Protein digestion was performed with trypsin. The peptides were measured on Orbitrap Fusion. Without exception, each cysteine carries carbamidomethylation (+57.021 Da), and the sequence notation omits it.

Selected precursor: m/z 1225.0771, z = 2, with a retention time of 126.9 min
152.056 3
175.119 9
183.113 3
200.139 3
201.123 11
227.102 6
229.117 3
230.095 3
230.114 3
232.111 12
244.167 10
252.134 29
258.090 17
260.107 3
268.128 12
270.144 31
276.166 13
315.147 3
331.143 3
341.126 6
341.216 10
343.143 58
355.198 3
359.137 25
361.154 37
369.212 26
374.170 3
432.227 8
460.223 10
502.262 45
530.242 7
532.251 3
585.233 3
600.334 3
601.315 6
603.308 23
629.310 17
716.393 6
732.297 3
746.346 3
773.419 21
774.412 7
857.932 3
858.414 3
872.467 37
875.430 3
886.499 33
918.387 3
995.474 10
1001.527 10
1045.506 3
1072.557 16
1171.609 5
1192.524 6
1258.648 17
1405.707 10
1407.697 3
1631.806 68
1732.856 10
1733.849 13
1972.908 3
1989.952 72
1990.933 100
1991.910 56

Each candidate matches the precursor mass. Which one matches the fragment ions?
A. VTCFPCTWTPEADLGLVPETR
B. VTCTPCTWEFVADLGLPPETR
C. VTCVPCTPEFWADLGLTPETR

Option C: VTCVPCTPEFWADLGLTPETR.

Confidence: 99%
Labelled peaks: {"y17": 1989.952, "y14": 1631.806, "b3-H2O": 343.143, "y4": 502.262, "b3": 361.154, "y8": 886.499, "internal-GLTP": 369.212, "internal-PCT": 359.137, "y5": 603.308, "y7": 773.419, "internal-PC": 258.090, "y11": 1258.648, "y10": 1072.557, "y2": 276.166, "y15 isotope": 1733.849, "internal-CV-CO": 232.111, "b2": 201.123, "b4": 460.223, "y17++": 995.474, "y9": 1001.527, "y12": 1405.707, "y15": 1732.856, "y1": 175.119, "a4": 432.227, "internal-PE": 227.102, "y6": 716.393, "internal-PCT-H2O": 341.126, "y15-H2O++": 857.932, "b2-H2O": 183.113, "internal-CV": 260.107, "internal-PCTPE": 585.233, "internal-PC-CO": 230.095, "y15-NH3++": 858.414, "internal-PEF": 374.170, "internal-PCTPEF": 732.297, "internal-DL": 229.117, "y17-NH3": 1972.908}